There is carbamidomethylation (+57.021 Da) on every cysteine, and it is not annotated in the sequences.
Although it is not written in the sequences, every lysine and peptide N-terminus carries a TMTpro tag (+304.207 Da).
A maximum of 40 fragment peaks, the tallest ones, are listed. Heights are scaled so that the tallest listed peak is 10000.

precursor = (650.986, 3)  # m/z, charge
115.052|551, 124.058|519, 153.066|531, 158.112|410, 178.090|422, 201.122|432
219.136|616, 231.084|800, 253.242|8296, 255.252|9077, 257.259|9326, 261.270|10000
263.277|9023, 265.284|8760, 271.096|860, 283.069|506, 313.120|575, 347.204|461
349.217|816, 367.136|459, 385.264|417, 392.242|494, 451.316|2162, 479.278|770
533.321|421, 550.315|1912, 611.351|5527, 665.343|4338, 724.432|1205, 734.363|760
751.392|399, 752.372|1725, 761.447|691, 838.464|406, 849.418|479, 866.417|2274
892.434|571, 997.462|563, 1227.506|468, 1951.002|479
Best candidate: SSADSNMDDICK
Estimated confidence: 0.99
Mods: only the fixed ones | Calculated monoisotopic mass: 1949.9320 Da | Intensity explained: 25% | Protein: WASH complex subunit 5 (Washc5, A0A9J7K1W0) | Position in protein: 177-188 | Organism: Cricetulus griseus | Stretches of unproven order: none
Fragment ions: b1 at 392.242, y1 at 451.316, b2 at 479.278, b3 at 550.315, y2 at 611.351, b4 at 665.343, y3 at 724.432, b5-18 at 734.363, b5 at 752.372, b6 at 866.417, b7 at 997.462, b9 at 1227.506

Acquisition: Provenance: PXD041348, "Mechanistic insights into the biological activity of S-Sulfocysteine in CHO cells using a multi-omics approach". Sampled organism(s): Cricetulus griseus. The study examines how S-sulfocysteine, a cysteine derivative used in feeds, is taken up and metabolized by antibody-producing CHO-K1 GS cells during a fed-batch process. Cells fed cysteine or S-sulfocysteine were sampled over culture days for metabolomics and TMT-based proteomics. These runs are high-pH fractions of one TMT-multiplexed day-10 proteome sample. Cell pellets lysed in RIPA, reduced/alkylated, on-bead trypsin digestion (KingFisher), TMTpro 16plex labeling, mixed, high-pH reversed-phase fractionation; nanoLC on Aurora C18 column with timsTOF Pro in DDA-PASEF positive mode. Cleaved with trypsin. The spectra were recorded on timsTOF Pro.